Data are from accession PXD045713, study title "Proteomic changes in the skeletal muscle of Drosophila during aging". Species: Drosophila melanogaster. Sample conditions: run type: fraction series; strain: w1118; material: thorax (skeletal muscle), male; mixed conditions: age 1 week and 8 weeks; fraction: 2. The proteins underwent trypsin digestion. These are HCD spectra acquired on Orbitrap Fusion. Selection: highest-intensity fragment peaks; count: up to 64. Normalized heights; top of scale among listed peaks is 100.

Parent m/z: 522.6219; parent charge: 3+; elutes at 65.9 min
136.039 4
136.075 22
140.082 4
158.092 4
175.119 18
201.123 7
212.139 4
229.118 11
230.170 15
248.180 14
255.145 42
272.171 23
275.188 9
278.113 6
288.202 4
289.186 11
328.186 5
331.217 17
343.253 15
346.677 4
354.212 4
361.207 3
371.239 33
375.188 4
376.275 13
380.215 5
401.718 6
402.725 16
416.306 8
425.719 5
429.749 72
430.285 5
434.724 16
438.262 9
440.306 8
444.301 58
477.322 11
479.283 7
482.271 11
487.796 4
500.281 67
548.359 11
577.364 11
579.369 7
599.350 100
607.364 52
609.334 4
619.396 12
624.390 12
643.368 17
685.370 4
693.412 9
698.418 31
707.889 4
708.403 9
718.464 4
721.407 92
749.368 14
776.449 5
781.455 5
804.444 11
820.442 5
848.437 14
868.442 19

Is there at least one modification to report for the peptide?
Yes, modified as follows: a TMT 6/10/11-plex tag on the N-terminus and oxidation on M5.

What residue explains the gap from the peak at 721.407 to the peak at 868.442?
The match is methionine (M) with oxidation: gap 147.035, residue mass 147.035.

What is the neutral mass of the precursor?
It comes to 1564.844 Da, via (m/z − 1.00728) × 3.

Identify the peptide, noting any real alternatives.
[TMT6plex]-TIYNM[Oxidation]VVEVPR - 0.99

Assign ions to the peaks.
175.119 [y1]; 272.171 [y2]; 371.239 [y3]; 500.281 [y4]; 599.350 [y5]; 698.418 [y6]; 331.217 [b1]; 444.301 [b2]; 607.364 [b3]; 721.407 [b4]; 868.442 [b5]; 158.092 [y1-NH3]; 255.145 [y2-NH3]; 354.212 [y3-NH3]; 482.271 [y4-H2O]; 781.455 [y7-CH4SO]; 804.444 [b5-CH4SO]; 416.306 [a2]; 579.369 [a3]; 693.412 [a4]; 201.123 [internal VE-CO]; 229.118 [internal VE]; 278.113 [internal YN]; 328.186 [internal VVE]; 136.075 [immonium Y]; 230.170 [intact tag]

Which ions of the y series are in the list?
y1, y2, y3, y4, y5 and y6.